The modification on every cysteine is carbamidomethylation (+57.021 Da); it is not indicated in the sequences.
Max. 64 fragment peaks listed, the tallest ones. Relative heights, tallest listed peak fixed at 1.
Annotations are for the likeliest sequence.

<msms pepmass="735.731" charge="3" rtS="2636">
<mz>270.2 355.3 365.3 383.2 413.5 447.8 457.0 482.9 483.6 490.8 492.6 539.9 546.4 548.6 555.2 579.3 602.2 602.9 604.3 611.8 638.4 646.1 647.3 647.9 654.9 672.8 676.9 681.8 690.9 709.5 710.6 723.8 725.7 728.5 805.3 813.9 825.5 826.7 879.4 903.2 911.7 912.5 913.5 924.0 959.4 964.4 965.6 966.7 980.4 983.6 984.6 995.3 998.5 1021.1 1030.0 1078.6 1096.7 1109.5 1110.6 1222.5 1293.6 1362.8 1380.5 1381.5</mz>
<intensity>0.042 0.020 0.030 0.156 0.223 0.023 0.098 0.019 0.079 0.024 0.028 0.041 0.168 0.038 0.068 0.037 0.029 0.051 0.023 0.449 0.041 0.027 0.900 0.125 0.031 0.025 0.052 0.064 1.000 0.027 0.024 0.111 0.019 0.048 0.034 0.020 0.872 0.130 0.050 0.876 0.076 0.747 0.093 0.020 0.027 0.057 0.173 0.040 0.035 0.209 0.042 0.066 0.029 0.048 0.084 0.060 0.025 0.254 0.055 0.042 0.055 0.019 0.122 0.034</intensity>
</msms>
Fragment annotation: [(825.5, "y8"), (413.5, "y8^2"), (912.5, "y9"), (457.0, "y9^2"), (983.6, "y10"), (1096.7, "y11"), (813.9, "y17^2"), (270.2, "b3"), (383.2, "b4"), (579.3, "b6"), (879.4, "b10"), (980.4, "b11"), (490.8, "b11^2"), (1109.5, "b12"), (555.2, "b12^2"), (1222.5, "b13"), (611.8, "b13^2"), (1293.6, "b14"), (647.3, "b14^2"), (690.9, "b15^2"), (924.0, "b20^2"), (1030.0, "b22^2"), (965.6, "y10-H2O"), (1078.6, "y11-H2O"), (604.3, "y12-H2O^2"), (654.9, "y13-H2O^2"), (903.2, "y19-H2O^2"), (959.4, "y20-H2O^2"), (546.4, "b12-H2O^2"), (602.9, "b13-H2O^2"), (638.4, "b14-H2O^2"), (681.8, "b15-H2O^2"), (964.4, "b21-H2O^2"), (1021.1, "b22-H2O^2"), (826.7, "y8 iso1"), (913.5, "y9 iso1"), (966.7, "y10-H2O iso1"), (984.6, "y10 iso1"), (1110.6, "b12 iso1")]
Best candidate: TPALPVN[Deamidated]GGATELASPPQGSVLK
Confidence: highly likely, 85%
Other candidates: nothing close
Calculated monoisotopic mass: 2204.1689 Da; Intensity explained: 87%; Cleavages seen: 11 of 22; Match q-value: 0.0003; Order not fixed by the main ion series: T1-A3, P5-V6, N7-A10, P16-S20, V21-L22

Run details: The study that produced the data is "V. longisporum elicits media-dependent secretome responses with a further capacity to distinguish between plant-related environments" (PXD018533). Origin (species): Verticillium longisporum. Experimental condition: strain: Vl43; material: culture supernatant (exoproteome); medium: simulated xylem medium; time: 4 days in test medium after 4 days pre-culture. Cleaved with trypsin. Instrument and fragmentation method: LTQ Orbitrap Velos, CID. Expect fragment mass errors of up to 0.5 m/z.